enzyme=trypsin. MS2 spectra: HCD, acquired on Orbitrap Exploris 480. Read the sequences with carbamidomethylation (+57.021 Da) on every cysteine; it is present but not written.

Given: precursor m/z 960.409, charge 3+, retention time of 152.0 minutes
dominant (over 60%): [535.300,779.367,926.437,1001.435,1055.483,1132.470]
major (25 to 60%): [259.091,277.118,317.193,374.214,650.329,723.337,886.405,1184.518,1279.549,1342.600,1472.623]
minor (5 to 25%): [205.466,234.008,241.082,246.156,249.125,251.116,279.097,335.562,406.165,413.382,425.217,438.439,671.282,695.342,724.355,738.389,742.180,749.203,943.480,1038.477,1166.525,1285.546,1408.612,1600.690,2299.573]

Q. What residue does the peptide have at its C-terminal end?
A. Arginine (R)

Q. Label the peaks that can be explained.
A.
241.082  int. EE-18
246.156  y(2)
249.125  int. FE-28
259.091  int. EE
277.118  int. FE
279.097  int. YD
317.193  y(3)
535.300  y(5)
650.329  y(6)
723.337  b(7)
779.367  y(7)
886.405  b(8)
926.437  y(8)
1001.435  b(9)
1055.483  y(9)
1132.470  b(10)
1166.525  y(10)-18
1184.518  y(10)
1279.549  b(11)
1285.546  y(11)
1342.600  y(12)
1408.612  b(12)
1600.690  y(14)

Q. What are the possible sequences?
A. GLSHDNVYDMFEEGTEEFEDAFAAR
Confidence in the match: very high, 99%

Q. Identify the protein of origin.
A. Uncharacterized protein (Rmet_5042, Q1LD72), residues 41 to 65.

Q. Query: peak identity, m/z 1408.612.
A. The peak at m/z 1408.612 is the ion b(12), which here means the first 12 residues (GLSHDNVYDMFE), charge 1+.

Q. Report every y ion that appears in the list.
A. y2, y3, y5, y6, y7, y8, y9, y10, y11, y12 and y14.